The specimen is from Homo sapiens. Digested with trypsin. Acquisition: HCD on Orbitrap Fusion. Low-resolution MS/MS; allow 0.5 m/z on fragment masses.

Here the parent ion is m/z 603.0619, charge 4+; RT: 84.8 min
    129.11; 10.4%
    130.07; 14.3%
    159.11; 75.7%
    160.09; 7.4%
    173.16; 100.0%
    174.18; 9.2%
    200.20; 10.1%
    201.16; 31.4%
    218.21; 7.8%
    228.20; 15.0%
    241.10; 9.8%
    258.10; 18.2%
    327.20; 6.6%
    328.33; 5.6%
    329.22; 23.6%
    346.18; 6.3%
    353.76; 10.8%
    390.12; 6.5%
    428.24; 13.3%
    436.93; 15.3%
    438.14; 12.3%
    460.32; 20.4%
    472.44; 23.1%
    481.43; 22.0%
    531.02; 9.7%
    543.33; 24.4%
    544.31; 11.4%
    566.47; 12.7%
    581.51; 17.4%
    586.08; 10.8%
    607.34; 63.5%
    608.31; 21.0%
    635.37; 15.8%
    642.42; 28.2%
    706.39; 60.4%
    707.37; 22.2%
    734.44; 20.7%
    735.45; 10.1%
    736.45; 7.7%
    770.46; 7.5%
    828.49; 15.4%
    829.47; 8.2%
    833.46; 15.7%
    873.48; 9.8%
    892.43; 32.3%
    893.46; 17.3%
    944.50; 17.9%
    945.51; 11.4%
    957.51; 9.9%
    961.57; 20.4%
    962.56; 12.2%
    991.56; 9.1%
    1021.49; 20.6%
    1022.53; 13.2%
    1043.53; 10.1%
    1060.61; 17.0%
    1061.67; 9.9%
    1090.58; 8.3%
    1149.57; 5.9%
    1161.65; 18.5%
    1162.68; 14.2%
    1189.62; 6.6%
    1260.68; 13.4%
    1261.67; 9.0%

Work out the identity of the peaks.
129.11 -> y1-H2O; 130.07 -> y1-NH3; 159.11 -> immonium W; 173.16 -> a2; 200.20 -> y2-H2O; 201.16 -> b2; 218.21 -> y2; 329.22 -> b3; 346.18 -> y3; 353.76 -> y6++; 428.24 -> b4; 460.32 -> y4; 581.51 -> b11++; 607.34 -> y5; 608.31 -> y5 isotope; 706.39 -> y6; 707.37 -> y6 isotope; 770.46 -> y20+++; 892.43 -> y7; 957.51 -> b9-H2O; 991.56 -> y17++; 1021.49 -> y8; 1022.53 -> y8 isotope; 1090.58 -> b10; 1149.57 -> y9; 1161.65 -> b11; 1162.68 -> b11 isotope; 1260.68 -> b12; 1261.67 -> b12 isotope

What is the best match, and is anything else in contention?
TVQVVPHITDAVQEWVM(ox)NQAK, almost certain, 99%

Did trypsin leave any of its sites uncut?
None were missed.

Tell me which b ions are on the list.
b2, b3, b4, b10, b11 and b12.

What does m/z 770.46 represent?
Peak at m/z 770.46, assigned y20+++: the last 20 residues (VQVVPHITDAVQEWVMNQAK), charge 3+.

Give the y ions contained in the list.
y2, y3, y4, y5, y6, y7, y8, y9, y17 and y20.